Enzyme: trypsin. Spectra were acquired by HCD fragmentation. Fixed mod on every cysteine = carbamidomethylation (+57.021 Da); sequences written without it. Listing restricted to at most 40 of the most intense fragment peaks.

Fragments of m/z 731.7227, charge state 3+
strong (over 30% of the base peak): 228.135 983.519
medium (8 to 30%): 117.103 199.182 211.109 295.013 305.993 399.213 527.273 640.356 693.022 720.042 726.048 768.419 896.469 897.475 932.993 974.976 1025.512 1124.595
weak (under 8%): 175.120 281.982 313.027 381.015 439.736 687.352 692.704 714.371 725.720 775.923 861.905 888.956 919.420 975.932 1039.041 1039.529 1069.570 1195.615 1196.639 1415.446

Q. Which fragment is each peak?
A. y1 (175.12); y3 (399.21); y4 (527.27); y5 (640.36); y6 (768.42); y7 (896.47); y8 (1025.51); y9 (1124.60); y10 (1195.62); y13++ (775.92); y15++ (897.48); y16++ (932.99); y17++ (983.52); b2 (228.14); b10 (1069.57); y7-H2O++ (439.74); y18-NH3++ (1039.04); b2-NH3 (211.11); b16-H2O++ (888.96); prec-H2O+++ (725.72); prec-NH3+++ (726.05)

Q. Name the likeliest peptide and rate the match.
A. {"VQTANEVKQAVEQQIQSHR": "99%"}

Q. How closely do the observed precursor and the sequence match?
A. Error in ppm: +7.5 (calculated m/z 731.7172).

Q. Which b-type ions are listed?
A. b2 and b10.

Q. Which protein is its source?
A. Kinesin-1 heavy chain (KIF5B, P33176), residues 691 to 709.

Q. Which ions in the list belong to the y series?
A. y1, y3, y4, y5, y6, y7, y8, y9, y10, y13, y15, y16 and y17.